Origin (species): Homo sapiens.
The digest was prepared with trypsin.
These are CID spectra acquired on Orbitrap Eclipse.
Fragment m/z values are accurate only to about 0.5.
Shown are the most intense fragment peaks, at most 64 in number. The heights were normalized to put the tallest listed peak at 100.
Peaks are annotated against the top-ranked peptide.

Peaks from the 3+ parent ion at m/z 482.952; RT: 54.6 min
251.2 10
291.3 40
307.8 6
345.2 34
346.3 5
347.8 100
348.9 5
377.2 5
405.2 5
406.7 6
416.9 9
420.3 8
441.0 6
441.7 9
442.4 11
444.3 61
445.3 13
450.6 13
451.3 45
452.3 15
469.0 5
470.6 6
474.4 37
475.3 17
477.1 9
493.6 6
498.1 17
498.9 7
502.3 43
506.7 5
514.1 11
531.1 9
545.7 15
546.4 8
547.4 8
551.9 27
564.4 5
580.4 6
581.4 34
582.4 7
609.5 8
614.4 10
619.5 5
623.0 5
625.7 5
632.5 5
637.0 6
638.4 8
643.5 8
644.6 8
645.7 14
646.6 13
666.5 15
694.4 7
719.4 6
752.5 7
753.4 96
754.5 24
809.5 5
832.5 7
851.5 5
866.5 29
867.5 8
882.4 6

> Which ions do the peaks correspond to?
345.2 is y3 +GLR; 444.3 is y4 +V; 581.4 is y5 +H; 291.3 is y5^2+; 694.4 is y6 +I; 347.8 is y6^2+; 809.5 is y7 +D; 405.2 is y7^2+; 638.4 is b3 +(+304.21)-GIY; 753.4 is b4 +D; 866.5 is b5 +I; 502.3 is b6^2+ +H; 551.9 is b7^2+ +V; 580.4 is b8^2+ +G; 637.0 is b9^2+ +L; 477.1 is p-H2O^3+; 445.3 is y4 isotope; 582.4 is y5 isotope; 754.5 is b4 isotope; 867.5 is b5 isotope

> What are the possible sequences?
(+304.21)-GIYDIHVGLR (99%)

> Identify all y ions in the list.
y3, y4, y5, y6 and y7.

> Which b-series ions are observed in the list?
b3, b4, b5, b6, b7, b8 and b9.